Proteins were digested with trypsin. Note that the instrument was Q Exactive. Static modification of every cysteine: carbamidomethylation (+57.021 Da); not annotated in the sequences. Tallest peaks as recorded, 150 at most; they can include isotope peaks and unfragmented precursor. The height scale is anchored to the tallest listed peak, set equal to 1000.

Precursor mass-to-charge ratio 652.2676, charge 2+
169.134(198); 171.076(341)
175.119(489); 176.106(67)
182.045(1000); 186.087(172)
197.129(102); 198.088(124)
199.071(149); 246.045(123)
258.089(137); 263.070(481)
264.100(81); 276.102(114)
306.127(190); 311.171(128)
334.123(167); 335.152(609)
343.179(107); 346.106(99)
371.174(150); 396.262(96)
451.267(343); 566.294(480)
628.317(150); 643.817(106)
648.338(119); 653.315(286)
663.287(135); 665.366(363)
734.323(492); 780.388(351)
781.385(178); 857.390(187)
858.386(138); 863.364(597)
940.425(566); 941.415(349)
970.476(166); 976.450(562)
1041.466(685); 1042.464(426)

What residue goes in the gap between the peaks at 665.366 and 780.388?
Gap 115.022: aspartate (D), residue mass 115.027.

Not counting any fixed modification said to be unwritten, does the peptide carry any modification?
Yes, modified as follows: oxidation on M2.

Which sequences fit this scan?
DM(ox)TCDVDLYR, firm

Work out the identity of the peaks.
175.12: y1; 451.27: y3; 566.29: y4; 665.37: y5; 780.39: y6; 940.43: y7; 1041.47: y8; 263.07: b2; 648.34: y5-17; 199.07: b2-64; 346.11: b3-18; 781.39: y6 iso1; 1042.46: y8 iso1
Another precursor seems to contribute: QSIIEANVDCR/2 at m/z 652.82, with 335.15: y2; 663.29: y5; 734.32: y6; 863.36: y7; 976.45: y8